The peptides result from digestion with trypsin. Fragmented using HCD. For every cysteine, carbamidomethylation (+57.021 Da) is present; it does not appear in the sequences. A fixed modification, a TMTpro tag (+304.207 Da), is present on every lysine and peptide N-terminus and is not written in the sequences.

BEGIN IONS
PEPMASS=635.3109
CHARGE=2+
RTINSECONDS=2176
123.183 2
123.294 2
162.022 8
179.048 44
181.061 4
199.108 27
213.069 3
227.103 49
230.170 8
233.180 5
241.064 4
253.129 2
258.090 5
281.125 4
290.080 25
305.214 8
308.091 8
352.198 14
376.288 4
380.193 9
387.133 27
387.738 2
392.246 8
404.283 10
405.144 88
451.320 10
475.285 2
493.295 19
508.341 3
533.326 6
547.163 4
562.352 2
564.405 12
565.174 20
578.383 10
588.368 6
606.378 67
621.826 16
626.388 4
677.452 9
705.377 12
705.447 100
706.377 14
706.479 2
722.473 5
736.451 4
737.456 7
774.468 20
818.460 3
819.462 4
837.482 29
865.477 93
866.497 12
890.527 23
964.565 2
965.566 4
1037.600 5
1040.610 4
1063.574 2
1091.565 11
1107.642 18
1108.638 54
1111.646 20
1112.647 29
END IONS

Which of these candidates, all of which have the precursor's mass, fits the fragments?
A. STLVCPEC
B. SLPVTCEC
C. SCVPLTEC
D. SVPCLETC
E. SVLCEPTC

Answer: A
Matched b and y ions: 10 for A, 4 for B, 4 for C, 4 for D and 3 for E.

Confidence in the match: 0.99
Fragment matches:
m/z 179.048: y1
m/z 199.108: internal PE-CO
m/z 227.103: internal PE
m/z 258.090: internal CP
m/z 290.080: y2-H2O
m/z 305.214: cleaved tag
m/z 308.091: y2
m/z 387.133: y3-H2O
m/z 392.246: b1
m/z 405.144: y3
m/z 475.285: b2-H2O
m/z 493.295: b2
m/z 547.163: y4-H2O
m/z 565.174: y4
m/z 578.383: a3
m/z 588.368: b3-H2O
m/z 606.378: b3
m/z 677.452: a4
m/z 705.447: b4
m/z 837.482: a5
m/z 865.477: b5
m/z 1063.574: a7
m/z 1091.565: b7